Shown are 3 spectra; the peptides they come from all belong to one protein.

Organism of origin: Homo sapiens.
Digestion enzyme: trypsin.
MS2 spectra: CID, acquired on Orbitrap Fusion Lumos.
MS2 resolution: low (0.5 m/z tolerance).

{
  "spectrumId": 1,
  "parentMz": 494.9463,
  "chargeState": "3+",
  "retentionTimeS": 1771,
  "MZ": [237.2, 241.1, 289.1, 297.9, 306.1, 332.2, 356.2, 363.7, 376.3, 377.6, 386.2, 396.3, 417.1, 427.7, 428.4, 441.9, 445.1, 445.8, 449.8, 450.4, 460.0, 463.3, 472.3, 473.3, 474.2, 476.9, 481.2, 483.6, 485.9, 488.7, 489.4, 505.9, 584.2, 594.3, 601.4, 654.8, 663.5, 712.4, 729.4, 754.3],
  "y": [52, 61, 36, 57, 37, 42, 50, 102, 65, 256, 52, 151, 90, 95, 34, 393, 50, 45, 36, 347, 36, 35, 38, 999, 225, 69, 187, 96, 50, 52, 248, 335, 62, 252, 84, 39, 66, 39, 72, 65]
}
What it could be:
  [TMT6plex]-GGHLC[Carbamidomethyl]QQPK[TMT6plex], 0.99
Labelled peaks: 237.2 is y2++, 241.1 is b3++, 376.3 is y1+, 377.6 is b5++, 441.9 is b6++, 463.3 is b3-H2O+, 473.3 is y2+, 474.2 is y2+ M+1, 481.2 is b3+, 505.9 is b7++, 594.3 is b4+, 601.4 is y3+, 712.4 is y4-NH3+, 729.4 is y4+

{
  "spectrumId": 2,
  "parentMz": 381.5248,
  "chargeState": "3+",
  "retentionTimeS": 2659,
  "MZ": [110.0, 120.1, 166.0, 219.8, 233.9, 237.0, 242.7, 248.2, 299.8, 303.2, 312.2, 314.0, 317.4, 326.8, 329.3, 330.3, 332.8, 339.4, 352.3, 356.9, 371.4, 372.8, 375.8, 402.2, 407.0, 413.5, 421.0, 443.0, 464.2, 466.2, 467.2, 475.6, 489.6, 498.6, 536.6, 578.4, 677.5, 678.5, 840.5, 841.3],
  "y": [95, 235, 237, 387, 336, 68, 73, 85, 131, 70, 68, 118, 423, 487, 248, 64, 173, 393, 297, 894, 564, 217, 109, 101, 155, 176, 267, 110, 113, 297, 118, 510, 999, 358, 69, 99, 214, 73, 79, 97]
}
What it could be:
  [TMT6plex]-VHC[Carbamidomethyl]DVHF, 0.98
Labelled peaks: 110.0 is immonium H, 120.1 is immonium F, 166.0 is y1+, 233.9 is b2++, 303.2 is y2+, 314.0 is b3++, 326.8 is b6+++, 329.3 is b1+, 339.4 is y5++, 371.4 is b4++, 375.8 is precursor-H2O+++, 402.2 is y3+, 421.0 is b5++, 466.2 is b2+, 467.2 is b2+ M+1, 489.6 is b6++, 677.5 is y5+, 678.5 is y5+ M+1, 840.5 is b5+

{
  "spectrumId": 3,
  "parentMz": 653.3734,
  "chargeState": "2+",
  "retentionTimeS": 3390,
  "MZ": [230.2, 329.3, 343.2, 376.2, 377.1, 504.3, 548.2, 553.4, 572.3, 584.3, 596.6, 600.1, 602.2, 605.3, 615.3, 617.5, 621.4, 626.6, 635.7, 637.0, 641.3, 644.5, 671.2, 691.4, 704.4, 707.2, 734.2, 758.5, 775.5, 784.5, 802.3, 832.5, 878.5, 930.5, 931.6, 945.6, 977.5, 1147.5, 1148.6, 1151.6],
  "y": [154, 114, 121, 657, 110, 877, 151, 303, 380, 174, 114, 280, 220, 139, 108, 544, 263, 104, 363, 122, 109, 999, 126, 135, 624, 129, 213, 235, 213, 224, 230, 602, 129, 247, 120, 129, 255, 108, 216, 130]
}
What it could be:
  LSC[Carbamidomethyl]LGASLQK[TMT6plex], 0.99
Labelled peaks: 343.2 is b3-H2O+, 376.2 is y1+, 377.1 is y1+ M+1, 504.3 is y2+, 553.4 is y8++, 584.3 is b6-H2O+, 602.2 is b6+, 617.5 is y3+, 644.5 is precursor-H2O++, 671.2 is b7-H2O+, 704.4 is y4+, 775.5 is y5+, 802.3 is b8+, 832.5 is y6+, 930.5 is b9+, 931.6 is b9+ M+1, 945.6 is y7+

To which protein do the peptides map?
Mucin-5B (MUC5B, Q9HC84).